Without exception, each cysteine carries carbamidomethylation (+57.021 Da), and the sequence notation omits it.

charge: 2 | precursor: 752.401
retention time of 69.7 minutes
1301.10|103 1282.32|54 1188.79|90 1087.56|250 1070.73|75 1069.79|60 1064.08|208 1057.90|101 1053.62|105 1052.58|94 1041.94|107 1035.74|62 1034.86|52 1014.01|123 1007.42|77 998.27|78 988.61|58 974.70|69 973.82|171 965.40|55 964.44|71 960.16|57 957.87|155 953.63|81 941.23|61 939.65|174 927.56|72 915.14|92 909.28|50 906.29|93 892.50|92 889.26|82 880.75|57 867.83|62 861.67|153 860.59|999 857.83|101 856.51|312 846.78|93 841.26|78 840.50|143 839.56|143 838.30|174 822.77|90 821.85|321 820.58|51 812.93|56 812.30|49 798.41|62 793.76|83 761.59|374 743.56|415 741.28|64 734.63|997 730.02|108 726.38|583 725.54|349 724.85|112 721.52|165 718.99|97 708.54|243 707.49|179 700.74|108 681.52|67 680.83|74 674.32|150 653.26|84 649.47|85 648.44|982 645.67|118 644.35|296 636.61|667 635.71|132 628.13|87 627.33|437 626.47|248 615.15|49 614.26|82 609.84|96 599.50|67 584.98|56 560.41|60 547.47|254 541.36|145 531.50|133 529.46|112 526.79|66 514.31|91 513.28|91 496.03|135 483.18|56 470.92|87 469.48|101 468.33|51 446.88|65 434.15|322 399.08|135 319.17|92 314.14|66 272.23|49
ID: VDTTNLVLTLDDGK 0.99
Chemical formula: C64H110N16O25
Theoretical neutral mass: 1502.7828 Da
Protein match: DUF1344 domain-containing protein (DLJ82_3972, A0A2Z4YJG5)
Species: Rhizobium leguminosarum
Annotation:
ion	m/z
y3	319.17
y4	434.15
b5-H2O	513.28
y5-H2O	529.46
b5	531.50
y5	547.47
b6-H2O	626.47
b6-NH3	627.33
y12-H2O^2	636.61
b6	644.35
y12^2	645.67
y6	648.44
y6 iso1	649.47
b7-H2O	725.54
y7	761.59
b8-NH3	839.56
b8	856.51
y8	860.59
y8 iso1	861.67
b9-H2O	939.65
y9	973.82
y9 iso1	974.70
b10-H2O	1052.58
b10-NH3	1053.62
y10-H2O	1069.79
y10	1087.56
y11	1188.79

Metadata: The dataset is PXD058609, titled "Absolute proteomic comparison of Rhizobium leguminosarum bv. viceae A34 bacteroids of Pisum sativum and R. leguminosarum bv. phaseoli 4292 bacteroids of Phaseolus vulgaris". Experimental condition: material: root nodule bacteroids. Digestion: trypsin. Acquisition: CID on LTQ Orbitrap. Expect fragment mass errors of up to 0.5 m/z.